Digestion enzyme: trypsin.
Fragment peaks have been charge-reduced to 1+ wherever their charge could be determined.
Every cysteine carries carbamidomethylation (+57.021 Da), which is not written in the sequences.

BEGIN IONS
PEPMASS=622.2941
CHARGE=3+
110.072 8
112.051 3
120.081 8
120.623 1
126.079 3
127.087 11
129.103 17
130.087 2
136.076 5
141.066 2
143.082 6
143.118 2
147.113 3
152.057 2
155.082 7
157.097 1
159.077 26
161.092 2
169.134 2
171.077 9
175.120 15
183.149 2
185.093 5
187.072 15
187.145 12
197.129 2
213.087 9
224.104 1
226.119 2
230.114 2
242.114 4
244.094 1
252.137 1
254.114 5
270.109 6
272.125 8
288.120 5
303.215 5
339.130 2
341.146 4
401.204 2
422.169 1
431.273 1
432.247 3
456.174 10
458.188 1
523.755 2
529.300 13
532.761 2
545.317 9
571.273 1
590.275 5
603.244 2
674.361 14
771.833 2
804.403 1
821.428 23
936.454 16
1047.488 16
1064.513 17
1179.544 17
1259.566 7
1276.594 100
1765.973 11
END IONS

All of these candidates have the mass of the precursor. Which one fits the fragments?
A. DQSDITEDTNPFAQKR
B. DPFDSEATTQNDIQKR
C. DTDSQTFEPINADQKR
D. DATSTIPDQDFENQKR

Answer D: DATSTIPDQDFENQKR. Matched b and y ions by option: 4 for A, 4 for B, 3 for C and 14 for D.

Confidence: 0.99
Fragment matches:
| m/z | ion |
|---|---|
| 120.081 | Imm-F |
| 159.077 | a2 |
| 175.120 | y1 |
| 185.093 | int(PD-CO) |
| 187.072 | b2 |
| 213.087 | int(PD) |
| 244.094 | int(DQ) |
| 270.109 | b3-H2O |
| 288.120 | b3 |
| 303.215 | y2 |
| 341.146 | int(PDQ) |
| 431.273 | y3 |
| 456.174 | int(PDQD) |
| 458.188 | b5-H2O |
| 523.755 | y8-H2O^2+ |
| 532.761 | y8^2+ |
| 545.317 | y4 |
| 571.273 | b6-H2O |
| 590.275 | y9^2+ |
| 603.244 | int(PDQDF) |
| 674.361 | y5 |
| 804.403 | y6-NH3 |
| 821.428 | y6 |
| 936.454 | y7 |
| 1047.488 | y8-NH3 |
| 1064.513 | y8 |
| 1179.544 | y9 |
| 1259.566 | y10-NH3 |
| 1276.594 | y10 |